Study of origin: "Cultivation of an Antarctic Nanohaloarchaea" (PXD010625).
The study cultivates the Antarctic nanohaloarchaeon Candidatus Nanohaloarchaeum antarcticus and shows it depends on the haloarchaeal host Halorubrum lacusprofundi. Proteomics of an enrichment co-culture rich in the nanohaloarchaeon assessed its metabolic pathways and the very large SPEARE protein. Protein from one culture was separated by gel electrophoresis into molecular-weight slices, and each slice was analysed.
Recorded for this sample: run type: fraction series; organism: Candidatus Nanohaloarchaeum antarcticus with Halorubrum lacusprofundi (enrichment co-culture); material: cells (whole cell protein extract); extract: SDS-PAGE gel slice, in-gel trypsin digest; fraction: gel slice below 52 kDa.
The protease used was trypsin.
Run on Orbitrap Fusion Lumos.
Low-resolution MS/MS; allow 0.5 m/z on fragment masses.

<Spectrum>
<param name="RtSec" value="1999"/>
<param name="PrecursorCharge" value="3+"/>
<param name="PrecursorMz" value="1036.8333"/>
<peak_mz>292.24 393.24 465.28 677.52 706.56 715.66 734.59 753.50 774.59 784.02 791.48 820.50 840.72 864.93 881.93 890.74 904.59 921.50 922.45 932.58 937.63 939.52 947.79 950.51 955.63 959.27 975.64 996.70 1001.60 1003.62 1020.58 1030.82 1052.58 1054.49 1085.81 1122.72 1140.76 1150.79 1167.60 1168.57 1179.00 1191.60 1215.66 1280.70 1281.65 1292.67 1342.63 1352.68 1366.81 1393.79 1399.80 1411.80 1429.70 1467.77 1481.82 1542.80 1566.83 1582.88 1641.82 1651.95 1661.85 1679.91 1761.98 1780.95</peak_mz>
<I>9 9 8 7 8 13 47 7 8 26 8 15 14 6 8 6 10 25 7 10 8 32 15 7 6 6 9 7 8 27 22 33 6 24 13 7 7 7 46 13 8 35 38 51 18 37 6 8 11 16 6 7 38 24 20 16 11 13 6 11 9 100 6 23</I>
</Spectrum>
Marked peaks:
y7 753.50
y8 939.52
y9 1054.49
y10 1191.60
y11 1292.67
y12 1429.70
y12^2 715.66
y13 1542.80
y14 1641.82
y16^2 947.79
b8 932.58
b9 1003.62
b11 1215.66
b12 1352.68
b13^2 734.59
b14 1566.83
b14^2 784.02
b15 1679.91
b15^2 840.72
b19^2 1085.81
b22^2 1280.70
y8-H2O 921.50
y12-H2O 1411.80
b15-H2O 1661.85
b17-H2O^2 950.51
a7 791.48
a8 904.59
a9 975.64
a15 1651.95
b13 or b26^2 1467.77
parent-H2O^3 1030.82
Call: LSDRFAELAPDHDVIHTHDWFGYGPGR - firm
PTMs: none
Formula: C141H198N40O41
Calculated mass: 3107.4638 Da
Bonds covered: 13 of 26
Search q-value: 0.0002
Observed mass: 3107.478 Da